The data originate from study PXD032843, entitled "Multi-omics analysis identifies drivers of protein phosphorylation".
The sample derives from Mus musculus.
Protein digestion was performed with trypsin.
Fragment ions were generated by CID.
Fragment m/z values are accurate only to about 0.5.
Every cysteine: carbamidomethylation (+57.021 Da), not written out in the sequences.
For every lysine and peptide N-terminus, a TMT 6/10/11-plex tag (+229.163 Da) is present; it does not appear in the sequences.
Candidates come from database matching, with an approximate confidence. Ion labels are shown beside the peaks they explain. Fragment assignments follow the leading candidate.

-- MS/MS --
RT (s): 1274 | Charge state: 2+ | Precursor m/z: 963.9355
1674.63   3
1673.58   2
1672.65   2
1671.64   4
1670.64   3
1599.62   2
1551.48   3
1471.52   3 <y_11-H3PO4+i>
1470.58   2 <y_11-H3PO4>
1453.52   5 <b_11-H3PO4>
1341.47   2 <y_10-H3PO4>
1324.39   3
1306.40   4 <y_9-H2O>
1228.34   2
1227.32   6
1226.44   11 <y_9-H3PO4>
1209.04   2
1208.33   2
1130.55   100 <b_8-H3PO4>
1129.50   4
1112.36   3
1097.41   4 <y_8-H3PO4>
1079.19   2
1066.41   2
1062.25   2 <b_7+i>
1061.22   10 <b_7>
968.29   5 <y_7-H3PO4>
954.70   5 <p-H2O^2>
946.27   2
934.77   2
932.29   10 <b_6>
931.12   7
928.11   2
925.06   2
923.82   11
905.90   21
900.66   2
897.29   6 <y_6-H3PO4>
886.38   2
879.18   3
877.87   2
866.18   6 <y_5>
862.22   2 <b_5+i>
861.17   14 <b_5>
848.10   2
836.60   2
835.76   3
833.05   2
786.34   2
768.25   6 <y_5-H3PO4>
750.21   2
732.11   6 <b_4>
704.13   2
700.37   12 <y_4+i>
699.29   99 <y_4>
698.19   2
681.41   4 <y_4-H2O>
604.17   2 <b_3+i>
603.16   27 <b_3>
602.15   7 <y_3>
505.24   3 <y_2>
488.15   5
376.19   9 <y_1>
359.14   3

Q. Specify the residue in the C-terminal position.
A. Lysine, K.

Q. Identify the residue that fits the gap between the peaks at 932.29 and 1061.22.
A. gap=128.93; residue=glutamate (E); residue mass=129.04

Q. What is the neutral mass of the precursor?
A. With 1.00728 as the proton mass, (m/z − 1.00728) × 2 = 1925.856 Da.

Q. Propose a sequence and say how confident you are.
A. EEDEEAES[Phospho]PPEK
Reliability: 99%

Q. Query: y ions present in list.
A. y1, y2, y3, y4 and y5.

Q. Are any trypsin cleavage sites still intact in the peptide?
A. No.